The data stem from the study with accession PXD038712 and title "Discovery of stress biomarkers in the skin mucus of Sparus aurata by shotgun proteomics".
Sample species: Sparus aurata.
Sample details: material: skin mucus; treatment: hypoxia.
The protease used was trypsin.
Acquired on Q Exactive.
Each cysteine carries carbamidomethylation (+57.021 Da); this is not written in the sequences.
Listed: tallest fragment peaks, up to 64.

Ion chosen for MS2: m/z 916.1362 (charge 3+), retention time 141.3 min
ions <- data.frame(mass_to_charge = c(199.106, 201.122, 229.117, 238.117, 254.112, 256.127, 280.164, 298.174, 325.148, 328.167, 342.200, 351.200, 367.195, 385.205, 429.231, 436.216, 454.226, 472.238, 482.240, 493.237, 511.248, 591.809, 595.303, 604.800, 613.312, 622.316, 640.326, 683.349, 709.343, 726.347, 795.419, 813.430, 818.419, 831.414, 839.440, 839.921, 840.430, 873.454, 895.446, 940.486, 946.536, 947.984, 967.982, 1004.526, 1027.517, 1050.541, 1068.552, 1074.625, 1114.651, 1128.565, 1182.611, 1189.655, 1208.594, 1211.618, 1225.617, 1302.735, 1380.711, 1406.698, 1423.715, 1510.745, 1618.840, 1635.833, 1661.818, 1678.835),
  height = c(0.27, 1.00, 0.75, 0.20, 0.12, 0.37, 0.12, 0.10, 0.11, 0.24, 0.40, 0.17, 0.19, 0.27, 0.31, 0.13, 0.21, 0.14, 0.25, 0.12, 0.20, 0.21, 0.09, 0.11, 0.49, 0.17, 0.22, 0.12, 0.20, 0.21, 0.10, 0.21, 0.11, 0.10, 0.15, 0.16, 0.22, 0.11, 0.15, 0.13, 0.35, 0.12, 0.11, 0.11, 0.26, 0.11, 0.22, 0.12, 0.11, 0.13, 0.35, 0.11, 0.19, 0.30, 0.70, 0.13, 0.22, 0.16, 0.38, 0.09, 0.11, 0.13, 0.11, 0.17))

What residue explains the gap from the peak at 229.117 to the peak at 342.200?
Spacing 113.083 -> leucine or isoleucine (L/I), residue mass 113.084.

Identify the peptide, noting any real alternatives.
DIISPSLSPSAPASPTPTSTLSR(cit)MGFK [probable]

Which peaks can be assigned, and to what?
199.106 (int(PT)), 201.122 (a2+), 229.117 (b2+), 238.117 (int(PSA-H2O)), 256.127 (int(PSA)), 280.164 (int(ISP-H2O)), 298.174 (int(ISP)), 342.200 (b3+), 351.200 (y3+), 385.205 (int(ISPS)), 429.231 (b4+), 454.226 (int(PASPT)), 482.240 (y4+), 511.248 (int(PSAPAS)), 595.303 (b6-H2O+), 604.800 (y11-NH3++), 613.312 (b6+), 795.419 (b8-H2O+), 813.430 (b8+), 831.414 (y16-NH3++), 839.440 (y7+), 839.921 (y16++), 840.430 (y16++ M+1), 940.486 (y8+), 1027.517 (y9+), 1050.541 (b11-H2O+), 1068.552 (b11+), 1128.565 (y10+), 1208.594 (y11-NH3+), 1225.617 (y11+), 1406.698 (y13-NH3+), 1423.715 (y13+), 1510.745 (y14+), 1661.818 (y16-NH3+), 1678.835 (y16+)

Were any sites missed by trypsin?
It has none.

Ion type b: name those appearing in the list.
b2, b3, b4, b6, b8 and b11.

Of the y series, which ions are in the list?
y3, y4, y7, y8, y9, y10, y11, y13, y14 and y16.